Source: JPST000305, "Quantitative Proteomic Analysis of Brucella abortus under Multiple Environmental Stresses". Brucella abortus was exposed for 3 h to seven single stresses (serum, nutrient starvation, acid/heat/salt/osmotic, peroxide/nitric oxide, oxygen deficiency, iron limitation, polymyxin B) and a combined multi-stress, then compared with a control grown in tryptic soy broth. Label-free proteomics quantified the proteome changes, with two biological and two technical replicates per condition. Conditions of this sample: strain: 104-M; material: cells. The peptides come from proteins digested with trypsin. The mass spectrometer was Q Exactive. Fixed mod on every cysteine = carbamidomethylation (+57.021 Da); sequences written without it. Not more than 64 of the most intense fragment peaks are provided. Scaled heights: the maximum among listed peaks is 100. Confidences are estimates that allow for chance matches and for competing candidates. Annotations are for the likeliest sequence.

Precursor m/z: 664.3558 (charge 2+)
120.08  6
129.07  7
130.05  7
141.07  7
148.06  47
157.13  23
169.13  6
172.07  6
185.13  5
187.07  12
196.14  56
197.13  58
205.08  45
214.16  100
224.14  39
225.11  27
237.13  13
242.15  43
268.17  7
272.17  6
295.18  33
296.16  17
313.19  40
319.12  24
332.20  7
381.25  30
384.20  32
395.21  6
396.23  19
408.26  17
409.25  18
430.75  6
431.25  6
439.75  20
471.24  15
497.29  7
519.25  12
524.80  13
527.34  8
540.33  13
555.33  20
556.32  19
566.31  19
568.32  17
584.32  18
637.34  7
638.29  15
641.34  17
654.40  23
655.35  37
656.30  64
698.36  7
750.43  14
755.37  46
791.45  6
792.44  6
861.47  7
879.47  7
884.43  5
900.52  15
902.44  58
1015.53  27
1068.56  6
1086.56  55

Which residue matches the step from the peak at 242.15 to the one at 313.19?
A gap of 71.04 fits alanine (A), residue mass 71.04.

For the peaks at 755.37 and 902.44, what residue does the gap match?
The spacing of 147.07 matches phenylalanine (F), whose residue mass is 147.07.

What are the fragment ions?
y1 +E at 148.06 | y2 +G at 205.08 | y4 +GG at 319.12 | y6 +SL at 519.25 | y7 +H at 656.30 | y8 +V at 755.37 | y9 +F at 902.44 | y10 +I at 1015.53 | y11 +A at 1086.56 | b2 +QL at 242.15 | b3 +A at 313.19 | y1-H2O at 130.05 | y2-H2O at 187.07 | y7-H2O at 638.29 | y9-H2O at 884.43 | y11-H2O at 1068.56 | b2-H2O at 224.14 | b3-H2O at 295.18 | b3-NH3 at 296.16 | b4-H2O at 408.26 | b4-NH3 at 409.25 | b5-H2O at 555.33 | b6-H2O at 654.40 | b7-H2O at 791.45 | b7-NH3 at 792.44 | b7-H2O(2+) at 396.23 | b8-NH3 at 879.47 | b8-H2O(2+) at 439.75 | b10-H2O(2+) at 524.80 | a2 at 214.16 | parent-H2O(2+) at 655.35 | internal-LA-CO at 157.13 | internal-GGG at 172.07 | internal-LA at 185.13 | internal-VH at 237.13 | internal-AIF at 332.20 | internal-FVH at 384.20 | internal-HSLG at 395.21 | internal-FVHS at 471.24 | internal-IFVH at 497.29 | imm(F) at 120.08

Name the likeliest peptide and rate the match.
QLAIFVHSLGGGE [high, 99%]

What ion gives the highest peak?
m/z: 214.16 | Ion: a2 | Description: the first 2 residues (QL), charge 1+, minus CO